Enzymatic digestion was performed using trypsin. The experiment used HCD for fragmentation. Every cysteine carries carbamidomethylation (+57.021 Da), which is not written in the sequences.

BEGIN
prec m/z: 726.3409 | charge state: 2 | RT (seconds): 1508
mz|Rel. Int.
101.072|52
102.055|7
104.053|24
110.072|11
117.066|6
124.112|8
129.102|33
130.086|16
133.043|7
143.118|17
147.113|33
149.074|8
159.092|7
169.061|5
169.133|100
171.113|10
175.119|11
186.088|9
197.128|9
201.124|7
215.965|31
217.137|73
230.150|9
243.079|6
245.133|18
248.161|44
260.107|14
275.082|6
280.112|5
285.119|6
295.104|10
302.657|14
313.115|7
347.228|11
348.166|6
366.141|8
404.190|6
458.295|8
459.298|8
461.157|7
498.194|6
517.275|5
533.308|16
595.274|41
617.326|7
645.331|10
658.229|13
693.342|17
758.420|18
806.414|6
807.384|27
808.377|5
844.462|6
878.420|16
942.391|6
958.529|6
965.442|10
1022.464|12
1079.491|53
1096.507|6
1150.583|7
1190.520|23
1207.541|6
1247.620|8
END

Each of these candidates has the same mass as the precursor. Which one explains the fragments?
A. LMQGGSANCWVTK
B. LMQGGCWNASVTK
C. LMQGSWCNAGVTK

A, that is, LMQGGSANCWVTK. Matched b and y ions per candidate: 13 for A, 8 for B and 7 for C.

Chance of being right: 99%
Labelled peaks: 147.113: y1, 248.161: y2, 347.228: y3, 533.308: y4, 693.342: y5, 807.384: y6, 404.190: y6(2+), 878.420: y7, 965.442: y8, 1022.464: y9, 1079.491: y10, 1207.541: y11, 245.133: b2, 129.102: y1-18, 130.086: y1-17, 230.150: y2-18, 1190.520: y11-17, 595.274: y11-18(2+), 217.137: a2, 186.088: internal-QG, 201.124: internal-VT, 260.107: internal-MQ, 275.082: internal-NC, 461.157: internal-NCW, 101.072: imm Q, 104.053: imm M, 133.043: imm C(cam), 159.092: imm W